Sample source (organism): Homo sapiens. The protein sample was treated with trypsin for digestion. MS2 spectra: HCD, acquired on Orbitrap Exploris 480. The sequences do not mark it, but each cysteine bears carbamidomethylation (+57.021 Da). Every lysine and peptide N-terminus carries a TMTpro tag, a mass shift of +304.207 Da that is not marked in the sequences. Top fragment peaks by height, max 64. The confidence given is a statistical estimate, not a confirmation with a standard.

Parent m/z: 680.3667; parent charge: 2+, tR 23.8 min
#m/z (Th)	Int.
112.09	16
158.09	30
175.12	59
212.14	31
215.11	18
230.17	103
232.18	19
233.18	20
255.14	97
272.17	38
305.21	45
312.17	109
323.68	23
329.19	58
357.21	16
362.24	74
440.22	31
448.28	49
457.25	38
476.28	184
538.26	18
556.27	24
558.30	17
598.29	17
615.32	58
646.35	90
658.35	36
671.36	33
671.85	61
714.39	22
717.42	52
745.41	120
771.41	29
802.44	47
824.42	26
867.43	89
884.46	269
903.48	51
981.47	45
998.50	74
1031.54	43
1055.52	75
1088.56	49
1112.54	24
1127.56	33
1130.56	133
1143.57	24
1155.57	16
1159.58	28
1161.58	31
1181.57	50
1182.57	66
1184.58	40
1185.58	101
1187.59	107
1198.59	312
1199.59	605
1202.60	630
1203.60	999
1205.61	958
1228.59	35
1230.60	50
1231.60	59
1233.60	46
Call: GNP(ox)GVGTQGPR
Confidence: fairly high
Modified residues: oxidation on P3
Molecular formula: C50[13C]7H95N17[15N]2O19
Theoretical neutral mass: 1358.7227 Da
Explained intensity: 30%
Cleavages seen: 10 of 10
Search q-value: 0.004
Source protein: Collagen alpha-1(XIV) chain (COL14A1, Q05707)
Protein positions: 1702-1712
Residues the ladder does not order: none
What each peak is:
y9	884.46
b2	476.28
b5	745.41
y3-NH3	312.17
y2-NH3	255.14
b4	646.35
y9-NH3	867.43
y10	998.50
b1	362.24
precursor-NH3^2+	671.85
y1	175.12
y6	615.32
y3	329.19
a5	717.42
b7	903.48
b9	1088.56
a2	448.28
b6	802.44
y10-NH3	981.47
tag ion	305.21
b8	1031.54
y2	272.17
y4	457.25
precursor-H2O^2+	671.36
y4-NH3	440.22
y1-NH3	158.09
y8	771.41
internal P(ox)GVGTQ	556.27
y7	714.39
y6-NH3	598.29
y5	558.30
imm(R-NH3)	112.09